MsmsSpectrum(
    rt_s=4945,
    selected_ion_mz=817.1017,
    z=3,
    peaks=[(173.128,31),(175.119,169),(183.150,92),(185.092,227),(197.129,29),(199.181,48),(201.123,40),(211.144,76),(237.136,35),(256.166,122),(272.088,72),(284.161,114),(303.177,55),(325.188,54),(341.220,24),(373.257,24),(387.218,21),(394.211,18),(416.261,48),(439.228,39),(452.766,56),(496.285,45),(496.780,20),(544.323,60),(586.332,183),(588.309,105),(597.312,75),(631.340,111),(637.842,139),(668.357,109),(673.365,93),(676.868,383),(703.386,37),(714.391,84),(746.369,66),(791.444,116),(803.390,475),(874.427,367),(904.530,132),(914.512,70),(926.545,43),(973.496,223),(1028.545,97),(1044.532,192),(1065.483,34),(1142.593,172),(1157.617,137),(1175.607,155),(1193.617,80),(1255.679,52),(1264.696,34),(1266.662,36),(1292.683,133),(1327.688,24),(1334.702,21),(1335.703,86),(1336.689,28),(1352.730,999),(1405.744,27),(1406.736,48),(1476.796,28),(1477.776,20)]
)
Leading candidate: RISSVTFLSDSVLAVAGDEEVVR
Probability: 0.99
Intensity explained: 44%
Backbone bonds with an ion: 13 of 22
From protein: p21-activated protein kinase-interacting protein 1 (Pak1ip1, Q9DCE5)
Organism: Mus musculus
Order taken from the database: R1-F7, D10-S11
Matched peaks: 173.128 -> int IS-CO; 175.119 -> y1; 201.123 -> int IS; 373.257 -> y3; 387.218 -> b7-H2O^2; 452.766 -> b8^2; 496.285 -> b9^2; 588.309 -> b11-H2O^2; 597.312 -> b11^2; 631.340 -> y5; 637.842 -> b12-H2O^2; 703.386 -> b13^2; 746.369 -> y6; 791.444 -> b7; 803.390 -> y7; 874.427 -> y8; 904.530 -> b8; 973.496 -> y9; 1044.532 -> y10; 1157.617 -> y11; 1175.607 -> b11-H2O; 1193.617 -> b11; 1264.696 -> a12; 1292.683 -> b12; 1476.796 -> b14

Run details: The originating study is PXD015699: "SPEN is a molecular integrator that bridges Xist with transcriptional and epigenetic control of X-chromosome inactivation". The sample was taken from Mus musculus. The sample: material: nuclear extract; extract: GFP-trap immunoprecipitate. Proteins were cut into peptides with trypsin. Acquisition: HCD on Q Exactive HF-X.